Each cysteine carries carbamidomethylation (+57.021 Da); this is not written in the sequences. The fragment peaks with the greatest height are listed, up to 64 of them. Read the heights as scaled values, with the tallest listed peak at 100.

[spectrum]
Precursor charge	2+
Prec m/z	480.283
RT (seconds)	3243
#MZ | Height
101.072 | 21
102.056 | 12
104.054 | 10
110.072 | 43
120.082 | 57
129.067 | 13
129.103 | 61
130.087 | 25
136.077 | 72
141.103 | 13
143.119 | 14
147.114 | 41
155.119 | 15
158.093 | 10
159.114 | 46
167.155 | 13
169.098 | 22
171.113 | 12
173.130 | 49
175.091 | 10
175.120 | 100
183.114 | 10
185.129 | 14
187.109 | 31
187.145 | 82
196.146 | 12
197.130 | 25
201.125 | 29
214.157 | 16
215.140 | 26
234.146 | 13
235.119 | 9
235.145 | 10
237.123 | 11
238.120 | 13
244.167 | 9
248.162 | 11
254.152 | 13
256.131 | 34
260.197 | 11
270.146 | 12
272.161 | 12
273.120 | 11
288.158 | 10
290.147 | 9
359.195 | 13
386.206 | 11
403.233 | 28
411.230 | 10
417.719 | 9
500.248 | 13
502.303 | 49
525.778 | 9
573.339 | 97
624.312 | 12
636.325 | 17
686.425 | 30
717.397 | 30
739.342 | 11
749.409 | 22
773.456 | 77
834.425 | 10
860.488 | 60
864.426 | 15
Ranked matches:
1. VSSLAVIDR, probability 99%
PTMs: none | Formula: C41H74N12O14 | Monoisotopic mass: 958.5447 Da | Backbone bonds with an ion: 8 of 8 | Protein match: Protein SDS23 (SDS24, Q5A744) | Protein positions: 359-367 | Observed mass: 958.551 Da | Order taken from the database: none
Annotation:
y1-NH3	158.093
a2	159.114
b2-H2O	169.098
y1	175.120
b2	187.109
internal-SLA-H2O	254.152
b3-H2O	256.131
internal-SSL-H2O	270.146
internal-SLA	272.161
y2-NH3	273.120
internal-SSL	288.158
y2	290.147
internal-SSLA	359.195
y3-NH3	386.206
y3	403.233
y4	502.303
y5	573.339
y6	686.425
y7	773.456
y8	860.488

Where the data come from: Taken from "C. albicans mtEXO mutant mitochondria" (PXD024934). Sample organism: Candida albicans. Conditions of this sample: material: isolated mitochondria; extract: FASP trypsin digest. The peptides come from proteins digested with trypsin. The instrument in this experiment was LTQ Orbitrap Elite; ions were fragmented by HCD.